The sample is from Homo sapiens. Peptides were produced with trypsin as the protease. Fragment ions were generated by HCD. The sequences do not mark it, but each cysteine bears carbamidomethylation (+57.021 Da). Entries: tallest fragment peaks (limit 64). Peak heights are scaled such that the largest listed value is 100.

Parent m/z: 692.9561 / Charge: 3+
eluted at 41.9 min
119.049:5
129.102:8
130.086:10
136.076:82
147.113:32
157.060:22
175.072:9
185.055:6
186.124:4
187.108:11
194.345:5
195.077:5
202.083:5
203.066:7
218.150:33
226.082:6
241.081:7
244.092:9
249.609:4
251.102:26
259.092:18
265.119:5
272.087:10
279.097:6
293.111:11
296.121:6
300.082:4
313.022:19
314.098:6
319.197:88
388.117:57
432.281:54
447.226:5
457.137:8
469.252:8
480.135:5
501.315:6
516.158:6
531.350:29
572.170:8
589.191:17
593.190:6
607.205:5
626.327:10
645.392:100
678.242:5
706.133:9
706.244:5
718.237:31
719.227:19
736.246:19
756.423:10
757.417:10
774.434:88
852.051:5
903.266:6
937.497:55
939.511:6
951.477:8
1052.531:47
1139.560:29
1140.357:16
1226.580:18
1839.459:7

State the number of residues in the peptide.
It has 18 residues.

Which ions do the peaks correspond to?
147.113 y1, 218.150 y2, 319.197 y3, 432.281 y4, 531.350 y5, 645.392 y6, 774.434 y7, 937.497 y8, 469.252 y8²⁺, 1052.531 y9, 1139.560 y10, 1226.580 y11, 259.092 b2, 607.205 b5, 736.246 b6, 1140.357 b10, 129.102 y1-H2O, 130.086 y1-NH3, 756.423 y7-H2O, 241.081 b2-H2O, 388.117 b3-H2O, 589.191 b5-H2O, 718.237 b6-H2O, 157.060 internal SS-H2O, 175.072 internal SS, 185.055 internal DS-H2O, 202.083 internal SN, 203.066 internal DS, 226.082 internal NE-H2O, 244.092 internal NE, 251.102 internal DY-CO, 265.119 internal YE-CO, 279.097 internal DY, 293.111 internal YE, 136.076 imm. Y

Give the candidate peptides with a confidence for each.
EEM[+15.9949]SNEDSSDYENVLTAK
Chance of being right: 0.99